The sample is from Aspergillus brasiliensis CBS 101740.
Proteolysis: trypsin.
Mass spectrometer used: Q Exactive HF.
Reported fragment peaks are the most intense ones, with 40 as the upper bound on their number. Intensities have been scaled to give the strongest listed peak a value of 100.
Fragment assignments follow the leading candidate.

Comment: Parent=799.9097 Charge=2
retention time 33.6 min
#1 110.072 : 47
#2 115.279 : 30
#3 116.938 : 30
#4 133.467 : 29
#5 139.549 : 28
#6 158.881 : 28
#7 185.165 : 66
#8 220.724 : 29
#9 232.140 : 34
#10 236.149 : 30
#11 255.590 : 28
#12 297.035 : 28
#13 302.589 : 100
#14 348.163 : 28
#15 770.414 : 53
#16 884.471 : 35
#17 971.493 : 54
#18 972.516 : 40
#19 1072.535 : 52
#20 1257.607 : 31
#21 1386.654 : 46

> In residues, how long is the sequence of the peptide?
15 amino acid residues.

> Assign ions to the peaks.
232.140 → y2 +GR
770.414 → y7
971.493 → y9 +SN
1072.535 → y10 +T
1257.607 → y12 +NA
1386.654 → y13 +E
185.165 → a2

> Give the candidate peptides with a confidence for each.
* LVENATSNPEQAIGR, secure, 99%

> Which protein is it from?
Alpha-aminoadipate reductase (ASPBRDRAFT_30764, A0A1L9UH52), residues 223 to 237.

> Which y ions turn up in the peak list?
y2, y7, y9, y10, y12 and y13.